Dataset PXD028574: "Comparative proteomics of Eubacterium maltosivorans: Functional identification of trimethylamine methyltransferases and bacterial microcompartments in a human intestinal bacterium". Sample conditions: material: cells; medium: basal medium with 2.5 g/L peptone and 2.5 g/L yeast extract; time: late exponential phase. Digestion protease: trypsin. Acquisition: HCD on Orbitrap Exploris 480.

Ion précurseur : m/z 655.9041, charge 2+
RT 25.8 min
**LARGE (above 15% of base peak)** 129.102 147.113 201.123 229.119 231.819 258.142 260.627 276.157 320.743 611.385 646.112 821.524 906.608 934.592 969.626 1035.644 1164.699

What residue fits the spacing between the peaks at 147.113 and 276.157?
A gap of 129.044 fits glutamate (E), residue mass 129.043.

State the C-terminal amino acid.
K = lysine.

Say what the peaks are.
* 147.113 = y1 +K
* 276.157 = y2 +E
* 969.626 = y8
* 229.119 = b2 +DI
* 611.385 = b5 +IIR
* 821.524 = b7 +PL
* 934.592 = b8 +I
* 1035.644 = b9 +T
* 1164.699 = b10 +E
* 129.102 = y1-H2O
* 258.142 = y2-H2O
* 201.123 = a2
* 906.608 = a8

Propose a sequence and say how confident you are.
- DIIIRPLITEK (99%)

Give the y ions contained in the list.
y1, y2 and y8.

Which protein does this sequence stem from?
Large ribosomal subunit protein uL23 (rplW, A0A4P9C8C2), residues 6 to 16.

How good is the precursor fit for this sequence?
m/z (calc) = 655.9057; error = -2.5 ppm.

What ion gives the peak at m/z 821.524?
What appears at m/z 821.524 is b7, namely the first 7 residues (DIIIRPL), charge 1+.